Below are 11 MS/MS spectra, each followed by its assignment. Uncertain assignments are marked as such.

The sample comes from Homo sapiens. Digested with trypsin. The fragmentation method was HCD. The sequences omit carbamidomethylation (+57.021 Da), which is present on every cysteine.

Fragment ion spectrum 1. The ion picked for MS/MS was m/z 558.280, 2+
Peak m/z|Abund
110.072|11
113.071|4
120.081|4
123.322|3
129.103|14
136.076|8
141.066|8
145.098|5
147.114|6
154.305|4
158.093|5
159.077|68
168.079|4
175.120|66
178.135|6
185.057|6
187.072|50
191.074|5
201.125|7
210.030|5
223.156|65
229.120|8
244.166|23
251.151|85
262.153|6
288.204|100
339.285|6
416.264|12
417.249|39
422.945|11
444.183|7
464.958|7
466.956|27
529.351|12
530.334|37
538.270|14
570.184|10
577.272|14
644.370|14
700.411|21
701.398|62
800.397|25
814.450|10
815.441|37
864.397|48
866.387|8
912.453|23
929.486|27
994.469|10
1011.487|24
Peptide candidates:
#1 DANNGNLQ(deam)LR: 0.55
#2 DANNGN(deam)LQLR: 0.40
#3 DANN(deam)GNLQLR: 0.05
Protein's organism: Homo sapiens
Measured neutral mass: 1114.545 Da
What each peak is (first sequence): 175.120 = y_1 +R, 288.204 = y_2 +L, 417.249 = y_3 +Q(deam), 530.334 = y_4 +L, 644.370 = y_5 +N, 701.398 = y_6 +G, 815.441 = y_7 +N, 929.486 = y_8 +N, 187.072 = b_2 +DA, 158.093 = y_1-17, 912.453 = y_8-17, 159.077 = a_2

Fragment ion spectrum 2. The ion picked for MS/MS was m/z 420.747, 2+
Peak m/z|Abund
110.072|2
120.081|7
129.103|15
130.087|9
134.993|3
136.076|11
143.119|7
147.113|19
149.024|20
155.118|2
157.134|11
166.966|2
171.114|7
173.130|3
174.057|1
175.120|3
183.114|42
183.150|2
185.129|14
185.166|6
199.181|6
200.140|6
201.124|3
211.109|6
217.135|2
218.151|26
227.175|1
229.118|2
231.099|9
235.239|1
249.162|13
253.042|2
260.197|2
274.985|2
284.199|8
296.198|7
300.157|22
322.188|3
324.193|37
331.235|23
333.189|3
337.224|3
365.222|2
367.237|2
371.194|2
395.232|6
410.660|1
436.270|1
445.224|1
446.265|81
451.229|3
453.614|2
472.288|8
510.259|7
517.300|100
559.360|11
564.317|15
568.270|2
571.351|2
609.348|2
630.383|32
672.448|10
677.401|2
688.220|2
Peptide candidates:
#1 (pyro)-QVLADIAK: 0.99
PTMs: cyclisation to pyroglutamate on the N-terminus
Calculated monoisotopic mass: 839.4753 Da
Protein's organism: Homo sapiens
Measured neutral mass: 839.479 Da
What each peak is: 147.113 = y_1 +K, 218.151 = y_2 +A, 331.235 = y_3 +I, 446.265 = y_4 +D, 517.300 = y_5 +A, 630.383 = y_6 +L, 211.109 = b_2 +(pyro)-QV, 324.193 = b_3 +L, 395.232 = b_4 +A, 510.259 = b_5 +D, 129.103 = y_1-18, 130.087 = y_1-17, 200.140 = y_2-18, 201.124 = y_2-17, 183.114 = a_2, 296.198 = a_3, 367.237 = a_4, 157.134 = internal LA-28, 185.129 = internal LA, 229.118 = internal DI, 284.199 = internal VLA, 300.157 = internal LAD, 371.194 = internal ADIA

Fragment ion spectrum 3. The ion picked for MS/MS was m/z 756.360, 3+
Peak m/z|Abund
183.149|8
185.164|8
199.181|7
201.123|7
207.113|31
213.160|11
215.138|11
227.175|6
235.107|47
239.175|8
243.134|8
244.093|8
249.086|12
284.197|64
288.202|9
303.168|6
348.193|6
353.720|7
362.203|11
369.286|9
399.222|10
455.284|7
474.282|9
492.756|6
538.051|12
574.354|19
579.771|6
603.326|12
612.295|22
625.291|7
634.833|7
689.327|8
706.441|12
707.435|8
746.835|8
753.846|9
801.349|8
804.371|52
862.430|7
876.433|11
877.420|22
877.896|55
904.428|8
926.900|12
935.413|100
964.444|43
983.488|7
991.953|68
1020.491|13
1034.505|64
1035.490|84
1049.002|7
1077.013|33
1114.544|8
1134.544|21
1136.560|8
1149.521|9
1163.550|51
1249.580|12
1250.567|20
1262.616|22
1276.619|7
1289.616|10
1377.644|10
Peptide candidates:
#1 LGILDFTEQDVASHQSYSQK picked at isotope +1: 0.90
PTMs: none
Calculated monoisotopic mass: 2265.0913 Da
Protein's organism: Homo sapiens
Measured neutral mass: 2266.058 Da (M+1 peak)
What each peak is: 362.203 = y_3 +SQK, 612.295 = y_5 +SY, 877.420 = y_7 +HQ, 964.444 = y_8 +S, 1035.490 = y_9 +A, 1134.544 = y_10 +V, 1249.580 = y_11 +D, 625.291 = y_11^2, 1377.644 = y_12 +Q, 689.327 = y_12^2, 753.846 = y_13^2 +E, 804.371 = y_14^2 +T, 877.896 = y_15^2 +F, 935.413 = y_16^2 +D, 991.953 = y_17^2 +L, 1077.013 = y_19^2 +GI, 284.197 = b_3 +LGI, 926.900 = y_16-17^2, 1114.544 = b_10-18, 862.430 = b_16-18^2, 199.181 = internal IL-28, 227.175 = internal IL, 244.093 = internal QD, 399.222 = internal GILD

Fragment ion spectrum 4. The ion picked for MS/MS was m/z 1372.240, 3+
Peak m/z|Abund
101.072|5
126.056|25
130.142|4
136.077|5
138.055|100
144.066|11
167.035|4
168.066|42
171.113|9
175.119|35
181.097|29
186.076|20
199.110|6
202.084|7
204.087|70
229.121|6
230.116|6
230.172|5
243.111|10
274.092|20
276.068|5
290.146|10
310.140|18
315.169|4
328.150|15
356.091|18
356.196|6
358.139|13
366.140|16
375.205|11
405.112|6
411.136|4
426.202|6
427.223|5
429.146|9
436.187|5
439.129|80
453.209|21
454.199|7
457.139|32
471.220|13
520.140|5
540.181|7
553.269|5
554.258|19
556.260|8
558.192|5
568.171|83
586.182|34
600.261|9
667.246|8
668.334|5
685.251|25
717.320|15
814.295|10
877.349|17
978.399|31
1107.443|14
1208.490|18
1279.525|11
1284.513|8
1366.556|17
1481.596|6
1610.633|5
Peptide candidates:
#1 CDPTEVELDNQIVTATQSNICDEDSATETCYTYDR picked at isotope +1: 0.30
#2 CDPTEVELDNQIVTATQSN(deam)ICDEDSATETCYTYDR: 0.25
#3 CDPTEVELDN(deam)QIVTATQSNICDEDSATETCYTYDR: 0.20
#4 CDPTEVELDNQIVTATQ(deam)SNICDEDSATETCYTYDR: 0.10
Measured neutral mass: 4113.698 Da (M+1 peak)
What each peak is (first sequence): 175.119 = y_1 +R, 290.146 = y_2 +D, 453.209 = y_3 +Y, 554.258 = y_4 +T, 717.320 = y_5 +Y, 877.349 = y_6 +C, 978.399 = y_7 +T, 1107.443 = y_8 +E, 1208.490 = y_9 +T, 1279.525 = y_10 +A, 1366.556 = y_11 +S, 1481.596 = y_12 +D, 1610.633 = y_13 +E, 276.068 = b_2 +CD, 436.187 = y_3-17, 1284.513 = b_11-17, 310.140 = internal PTE-18, 315.169 = internal SNI, 328.150 = internal PTE, 358.139 = internal DNQ, 427.223 = internal PTEV, 471.220 = internal LDNQ, 556.260 = internal PTEVE, 101.072 = imm(Q), 136.077 = imm(Y)

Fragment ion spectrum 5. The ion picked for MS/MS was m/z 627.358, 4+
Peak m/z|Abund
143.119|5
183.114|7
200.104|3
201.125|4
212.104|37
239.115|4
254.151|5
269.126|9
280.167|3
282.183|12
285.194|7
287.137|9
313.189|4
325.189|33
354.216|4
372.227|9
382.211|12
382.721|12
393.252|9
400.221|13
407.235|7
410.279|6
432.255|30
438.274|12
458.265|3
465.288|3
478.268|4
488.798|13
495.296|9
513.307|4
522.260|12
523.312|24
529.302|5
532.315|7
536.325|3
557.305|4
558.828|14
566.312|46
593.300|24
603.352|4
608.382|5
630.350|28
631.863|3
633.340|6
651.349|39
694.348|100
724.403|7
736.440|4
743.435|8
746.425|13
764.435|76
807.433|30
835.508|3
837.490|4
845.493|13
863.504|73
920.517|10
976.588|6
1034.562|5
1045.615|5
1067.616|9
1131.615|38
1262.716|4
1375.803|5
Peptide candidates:
#1 HTILADIVISAAGIPNLITADM(ox)IK: 0.99
PTMs: oxidation on M22
Calculated monoisotopic mass: 2505.3876 Da
Protein's organism: Homo sapiens
Measured neutral mass: 2505.403 Da
What each peak is: 407.235 = y_3 +M(ox)IK, 522.260 = y_4 +D, 593.300 = y_5 +A, 694.348 = y_6 +T, 807.433 = y_7 +I, 920.517 = y_8 +L, 1034.562 = y_9 +N, 1131.615 = y_10 +P, 566.312 = y_10^2, 239.115 = b_2 +HT, 465.288 = b_4 +IL, 536.325 = b_5 +A, 651.349 = b_6 +D, 764.435 = b_7 +I, 382.721 = b_7^2, 863.504 = b_8 +V, 432.255 = b_8^2, 976.588 = b_9 +I, 488.798 = b_9^2, 532.315 = b_10^2 +S, 603.352 = b_12^2 +AA, 1262.716 = b_13 +G, 631.863 = b_13^2, 1375.803 = b_14 +I, 458.265 = y_4-64, 529.302 = y_5-64, 630.350 = y_6-64, 743.435 = y_7-64, 1067.616 = y_10-64, 557.305 = y_10-18^2, 633.340 = b_6-18, 746.425 = b_7-18, 845.493 = b_8-18, 1045.615 = b_10-18, 523.312 = b_10-18^2, 558.828 = b_11-18^2, 736.440 = a_7, 835.508 = a_8, 183.114 = internal IS-18, 200.104 = internal AAG, 201.125 = internal IS, 212.104 = internal PN, 287.137 = internal SAAG, 313.189 = internal AAGI, 325.189 = internal IPN, 382.211 = internal GIPN, 438.274 = internal IPNL

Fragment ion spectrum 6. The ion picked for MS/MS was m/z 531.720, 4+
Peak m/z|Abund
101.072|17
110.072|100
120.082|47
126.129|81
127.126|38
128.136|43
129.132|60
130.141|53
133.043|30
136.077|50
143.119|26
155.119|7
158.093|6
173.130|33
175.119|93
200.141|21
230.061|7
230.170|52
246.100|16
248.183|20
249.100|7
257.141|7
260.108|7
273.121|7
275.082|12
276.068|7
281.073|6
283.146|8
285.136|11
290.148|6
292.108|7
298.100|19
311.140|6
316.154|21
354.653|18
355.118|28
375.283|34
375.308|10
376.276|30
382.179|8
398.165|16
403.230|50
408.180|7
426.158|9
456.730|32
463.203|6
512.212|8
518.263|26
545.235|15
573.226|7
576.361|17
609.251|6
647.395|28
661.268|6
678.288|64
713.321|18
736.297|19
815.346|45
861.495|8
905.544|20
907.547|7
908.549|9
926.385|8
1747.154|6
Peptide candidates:
#1 AGCHFYAVCNQHCDIDR picked at isotope +1: 0.85
PTMs: only the fixed ones
Calculated monoisotopic mass: 2121.8567 Da
Protein's organism: Homo sapiens
Measured neutral mass: 2122.851 Da (M+1 peak)
What each peak is: 175.119 = y_1 +R, 290.148 = y_2 +D, 403.230 = y_3 +I, 518.263 = y_4 +D, 678.288 = y_5 +C, 815.346 = y_6 +H, 408.180 = y_6^2, 609.251 = y_9^2 +CNQ, 463.203 = y_11^3 +AV, 426.158 = b_4, 573.226 = b_5 +F, 736.297 = b_6 +Y, 158.093 = y_1-17, 273.121 = y_2-17, 661.268 = y_5-17, 926.385 = y_7-17, 101.072 = a_2, 398.165 = a_4, 545.235 = a_5, 355.118 = internal GCH, 382.179 = internal FYA, 110.072 = imm(H), 120.082 = imm(F), 133.043 = imm(C(cam)), 136.077 = imm(Y)

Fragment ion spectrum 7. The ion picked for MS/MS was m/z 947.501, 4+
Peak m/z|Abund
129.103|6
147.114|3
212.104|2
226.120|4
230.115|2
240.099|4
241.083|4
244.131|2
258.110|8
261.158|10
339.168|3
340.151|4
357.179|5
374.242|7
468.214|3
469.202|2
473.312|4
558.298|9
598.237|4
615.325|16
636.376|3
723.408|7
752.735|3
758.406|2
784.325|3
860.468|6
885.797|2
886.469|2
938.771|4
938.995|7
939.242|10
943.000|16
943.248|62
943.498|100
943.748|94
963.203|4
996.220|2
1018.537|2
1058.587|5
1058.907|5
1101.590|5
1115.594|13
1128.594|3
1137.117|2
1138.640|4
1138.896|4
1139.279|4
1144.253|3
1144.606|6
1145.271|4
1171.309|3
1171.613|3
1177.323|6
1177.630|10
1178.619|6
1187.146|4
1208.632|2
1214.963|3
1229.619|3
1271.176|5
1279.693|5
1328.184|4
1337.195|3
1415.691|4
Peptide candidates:
#1 QEVEEWVASGNKRPHLSVILVGENPASHSYVLNK: 0.90
PTMs: none
Calculated monoisotopic mass: 3785.9489 Da
Protein's organism: Homo sapiens
Measured neutral mass: 3785.975 Da
What each peak is: 147.114 = y_1 +K, 261.158 = y_2 +N, 374.242 = y_3 +L, 473.312 = y_4 +V, 636.376 = y_5 +Y, 723.408 = y_6 +S, 860.468 = y_7 +H, 1018.537 = y_9 +AS, 1115.594 = y_10 +P, 558.298 = y_10^2, 1229.619 = y_11 +N, 615.325 = y_11^2, 1415.691 = y_13 +GE, 963.203 = y_27^3, 996.220 = y_28^3 +V, 258.110 = b_2 +QE, 357.179 = b_3 +V, 1137.117 = b_20^2, 758.406 = b_20^3, 1279.693 = b_23^2 +VGE, 129.103 = y_1-18, 244.131 = y_2-17, 240.099 = b_2-18, 241.083 = b_2-17, 339.168 = b_3-18, 340.151 = b_3-17, 468.214 = b_4-18, 469.202 = b_4-17, 598.237 = b_5-17, 784.325 = b_6-17, 1128.594 = b_20-17^2, 1177.630 = b_21-18^2, 1271.176 = b_23-17^2, 1328.184 = b_24-17^2, 230.115 = a_2, 943.000 = p-18^4, 943.248 = p-17^4, 212.104 = internal NP, 943.498 = p-17^4 iso1, 943.748 = p-17^4 iso2

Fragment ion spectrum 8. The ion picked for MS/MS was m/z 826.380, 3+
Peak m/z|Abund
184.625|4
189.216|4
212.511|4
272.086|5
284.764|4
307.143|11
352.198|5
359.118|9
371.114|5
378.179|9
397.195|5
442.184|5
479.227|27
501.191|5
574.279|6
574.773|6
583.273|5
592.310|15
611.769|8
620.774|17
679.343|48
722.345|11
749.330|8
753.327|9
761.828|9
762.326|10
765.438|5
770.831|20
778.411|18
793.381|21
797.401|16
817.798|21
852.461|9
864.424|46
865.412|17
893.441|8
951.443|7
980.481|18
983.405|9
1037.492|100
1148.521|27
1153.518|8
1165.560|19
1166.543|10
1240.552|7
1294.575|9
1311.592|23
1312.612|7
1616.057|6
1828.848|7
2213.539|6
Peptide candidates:
#1 KGGSYTQAASSDSAQGSDVSLTACK picked at isotope +1: 0.85
PTMs: only the fixed ones
Calculated monoisotopic mass: 2475.1184 Da
Protein's organism: Homo sapiens
Measured neutral mass: 2476.118 Da (M+1 peak)
What each peak is: 307.143 = y_2 +CK, 378.179 = y_3 +A, 479.227 = y_4 +T, 592.310 = y_5 +L, 679.343 = y_6 +S, 778.411 = y_7 +V, 893.441 = y_8 +D, 980.481 = y_9 +S, 1037.492 = y_10 +G, 1165.560 = y_11 +Q, 583.273 = y_11^2, 722.345 = b_7, 793.381 = b_8 +A, 397.195 = b_8^2, 864.424 = b_9 +A, 951.443 = b_10 +S, 1153.518 = b_12 +SD, 1240.552 = b_13 +S, 620.774 = b_13^2, 1311.592 = b_14 +A, 1148.521 = y_11-17, 574.279 = y_11-18^2, 574.773 = y_11-17^2, 611.769 = b_13-18^2

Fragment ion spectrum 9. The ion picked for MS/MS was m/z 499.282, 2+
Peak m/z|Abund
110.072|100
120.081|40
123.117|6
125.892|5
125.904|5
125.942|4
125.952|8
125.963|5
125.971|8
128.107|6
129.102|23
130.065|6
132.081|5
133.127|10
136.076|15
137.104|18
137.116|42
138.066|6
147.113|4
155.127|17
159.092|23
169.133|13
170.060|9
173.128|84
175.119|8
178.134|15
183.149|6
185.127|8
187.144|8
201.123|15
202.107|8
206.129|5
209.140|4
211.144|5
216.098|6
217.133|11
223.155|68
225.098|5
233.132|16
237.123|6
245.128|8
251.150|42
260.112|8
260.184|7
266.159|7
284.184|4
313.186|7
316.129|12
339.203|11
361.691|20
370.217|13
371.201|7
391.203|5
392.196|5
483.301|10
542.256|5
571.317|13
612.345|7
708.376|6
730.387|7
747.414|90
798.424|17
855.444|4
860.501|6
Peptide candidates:
#1 HLPLQFSR: 0.90
PTMs: none
Calculated monoisotopic mass: 996.5505 Da
Protein's organism: Homo sapiens
Measured neutral mass: 996.549 Da
What each peak is: 175.119 = y_1 +R, 747.414 = y_6, 860.501 = y_7 +L, 251.150 = b_2 +HL, 245.128 = y_2-17, 391.203 = y_3-18, 392.196 = y_3-17, 730.387 = y_6-17, 223.155 = a_2, 339.203 = internal PLQ, 110.072 = imm(H), 120.081 = imm(F)

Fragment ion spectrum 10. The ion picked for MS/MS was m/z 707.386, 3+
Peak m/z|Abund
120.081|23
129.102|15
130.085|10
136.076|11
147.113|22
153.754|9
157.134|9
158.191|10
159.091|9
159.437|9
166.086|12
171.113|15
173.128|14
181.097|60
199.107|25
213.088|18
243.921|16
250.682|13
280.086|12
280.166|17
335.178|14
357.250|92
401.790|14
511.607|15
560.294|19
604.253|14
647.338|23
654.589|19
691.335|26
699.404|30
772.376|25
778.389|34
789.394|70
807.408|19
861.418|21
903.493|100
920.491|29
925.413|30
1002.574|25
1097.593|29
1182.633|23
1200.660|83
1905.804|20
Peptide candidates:
#1 (ac)-GHQLVETLPTVGFNVEPLK: 0.90
PTMs: acetylation on the N-terminus
Calculated monoisotopic mass: 2119.1314 Da
Protein's organism: Homo sapiens
Measured neutral mass: 2119.136 Da
What each peak is: 147.113 = y_1 +K, 357.250 = y_3 +PL, 699.404 = y_6 +NVE, 903.493 = y_8 +GF, 1002.574 = y_9 +V, 1200.660 = y_11 +PT, 807.408 = b_7, 920.491 = b_8 +L, 129.102 = y_1-18, 130.085 = y_1-17, 789.394 = b_7-18, 171.113 = internal PT-28, 181.097 = internal PT-18, 199.107 = internal PT, 120.081 = imm(F)

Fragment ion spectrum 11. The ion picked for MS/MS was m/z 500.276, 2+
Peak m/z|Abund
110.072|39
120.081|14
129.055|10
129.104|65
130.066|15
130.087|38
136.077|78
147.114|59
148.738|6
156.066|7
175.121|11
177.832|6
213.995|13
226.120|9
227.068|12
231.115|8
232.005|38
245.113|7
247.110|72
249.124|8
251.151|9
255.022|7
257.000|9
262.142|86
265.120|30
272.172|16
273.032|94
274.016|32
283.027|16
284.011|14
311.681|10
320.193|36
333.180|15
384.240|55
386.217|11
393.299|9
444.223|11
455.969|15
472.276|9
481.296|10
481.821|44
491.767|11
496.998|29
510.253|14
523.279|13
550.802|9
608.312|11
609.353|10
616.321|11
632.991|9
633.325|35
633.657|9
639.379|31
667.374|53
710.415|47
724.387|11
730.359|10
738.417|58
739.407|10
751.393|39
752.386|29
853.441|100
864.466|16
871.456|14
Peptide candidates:
#1 RLNPWADK: 0.99
PTMs: none
Calculated monoisotopic mass: 998.5298 Da
Protein's organism: Homo sapiens
Measured neutral mass: 998.537 Da
What each peak is: 147.114 = y_1 +K, 262.142 = y_2 +D, 333.180 = y_3 +A, 616.321 = y_5 +PW, 730.359 = y_6 +N, 384.240 = b_3 +RLN, 481.296 = b_4 +P, 667.374 = b_5 +W, 738.417 = b_6 +A, 853.441 = b_7 +D, 129.104 = y_1-18, 130.087 = y_1-17, 245.113 = y_2-17, 639.379 = a_5, 710.415 = a_6, 491.767 = p-17^2